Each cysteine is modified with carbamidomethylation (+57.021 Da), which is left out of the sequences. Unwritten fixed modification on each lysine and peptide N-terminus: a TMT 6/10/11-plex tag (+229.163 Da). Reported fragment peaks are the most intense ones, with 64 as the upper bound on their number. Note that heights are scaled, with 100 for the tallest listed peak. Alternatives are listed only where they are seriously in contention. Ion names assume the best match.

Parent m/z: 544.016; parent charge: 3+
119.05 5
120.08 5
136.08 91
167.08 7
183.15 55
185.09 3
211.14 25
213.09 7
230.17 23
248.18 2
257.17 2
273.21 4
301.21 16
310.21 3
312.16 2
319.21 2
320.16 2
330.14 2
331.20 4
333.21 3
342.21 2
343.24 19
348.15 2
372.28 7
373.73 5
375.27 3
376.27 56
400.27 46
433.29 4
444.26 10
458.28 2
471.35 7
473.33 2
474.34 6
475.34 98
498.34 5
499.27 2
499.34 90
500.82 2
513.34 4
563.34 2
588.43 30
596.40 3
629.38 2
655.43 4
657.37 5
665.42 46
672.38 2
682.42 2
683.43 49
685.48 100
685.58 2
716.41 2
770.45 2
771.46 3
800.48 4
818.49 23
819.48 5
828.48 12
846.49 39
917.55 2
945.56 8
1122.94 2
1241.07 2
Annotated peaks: y1 +K at 376.27 | y2 +V at 475.34 | y3 +I at 588.43 | y4 +P at 685.48 | y4^2 at 343.24 | y10^2 at 665.42 | b1 +A at 301.21 | b2 +V at 400.27 | b3 +V at 499.34 | b4 +P at 596.40 | b5 +S at 683.43 | b6 +Y at 846.49 | b7 +V at 945.56 | b6-H2O at 828.48 | a1 at 273.21 | a2 at 372.28 | a3 at 471.35 | a5 at 655.43 | a6 at 818.49 | PS-H2O internal at 167.08 | PI-CO internal at 183.15 | PS internal at 185.09 | PI internal at 211.14 | VPI internal at 310.21 | PSY-H2O internal at 330.14 | PSY internal at 348.15 | immonium Y at 136.08 | whole tag at 230.17
Sequence: AVVPSYVPIVK (prob. 99%)
Chemical formula: C73[13C]8H134N14[15N]2O18
Organism: Gallus gallus
Neutral mass: 1629.026 Da

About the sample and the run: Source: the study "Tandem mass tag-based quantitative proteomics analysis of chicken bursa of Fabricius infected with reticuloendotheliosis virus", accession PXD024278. Organism: Gallus gallus. Conditions of this sample: strain: specific-pathogen-free chicken; material: bursa of Fabricius; fraction: 5. Protein cleavage by trypsin. Spectra from Q Exactive Plus, fragmentation method HCD.